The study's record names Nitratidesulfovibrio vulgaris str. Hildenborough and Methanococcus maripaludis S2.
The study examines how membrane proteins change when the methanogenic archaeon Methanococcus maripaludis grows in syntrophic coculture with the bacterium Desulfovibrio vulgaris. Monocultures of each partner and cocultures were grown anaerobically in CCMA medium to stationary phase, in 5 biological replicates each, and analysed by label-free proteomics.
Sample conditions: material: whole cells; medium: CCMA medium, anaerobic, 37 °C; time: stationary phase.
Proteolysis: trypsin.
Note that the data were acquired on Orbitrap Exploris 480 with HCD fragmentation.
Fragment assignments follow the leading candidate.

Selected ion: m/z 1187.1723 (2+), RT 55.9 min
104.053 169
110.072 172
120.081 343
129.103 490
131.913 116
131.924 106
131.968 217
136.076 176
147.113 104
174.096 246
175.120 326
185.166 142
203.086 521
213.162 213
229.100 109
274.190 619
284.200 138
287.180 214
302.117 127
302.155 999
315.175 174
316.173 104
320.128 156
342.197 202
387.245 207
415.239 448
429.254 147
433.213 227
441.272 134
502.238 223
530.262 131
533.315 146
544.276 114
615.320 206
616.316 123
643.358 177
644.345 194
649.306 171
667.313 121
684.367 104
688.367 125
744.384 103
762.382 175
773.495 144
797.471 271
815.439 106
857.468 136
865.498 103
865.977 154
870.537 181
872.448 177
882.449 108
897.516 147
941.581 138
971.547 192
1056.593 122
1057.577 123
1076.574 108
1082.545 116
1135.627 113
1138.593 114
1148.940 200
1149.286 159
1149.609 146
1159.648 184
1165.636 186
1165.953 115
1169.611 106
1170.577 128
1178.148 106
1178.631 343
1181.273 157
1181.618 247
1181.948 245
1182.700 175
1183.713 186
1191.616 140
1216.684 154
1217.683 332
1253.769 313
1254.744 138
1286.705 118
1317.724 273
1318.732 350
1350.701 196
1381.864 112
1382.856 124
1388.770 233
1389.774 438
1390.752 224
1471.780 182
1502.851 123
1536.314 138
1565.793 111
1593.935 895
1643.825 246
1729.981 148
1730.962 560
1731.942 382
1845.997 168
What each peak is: 175.120 = y1, 870.537 = y8, 941.581 = y9, 1182.700 = y12, 1253.769 = y13, 1381.864 = y14, 1593.935 = y16, 797.471 = y16++, 897.516 = y18++, 320.128 = b3, 433.213 = b4, 667.313 = b6, 1191.616 = b11, 302.117 = b3-H2O, 649.306 = b6-H2O, 762.382 = b7-H2O, 616.316 = b12-NH3++, 1178.148 = precursor-H2O++, 1178.631 = precursor-NH3++, 104.053 = immonium M, 120.081 = immonium F, 1183.713 = y12 isotope, 1382.856 = y14 isotope
Putative IDs:
#1 TSMLFSLPDKAGALAGVLELLAR, 0.99
Modified residues: none
Chemical formula: C107H181N27O31S
Mass error: +6.9 ppm
Explained intensity: 24%
Bonds covered: 11 of 22
Protein: Bifunctional chorismate mutase/prephenate dehydratase (DVU_0462, Q72EV6)
Taxon: Nitratidesulfovibrio vulgaris
Residues whose order the peaks leave open: T1-M3, P8-D9, G12-L14, G16-A22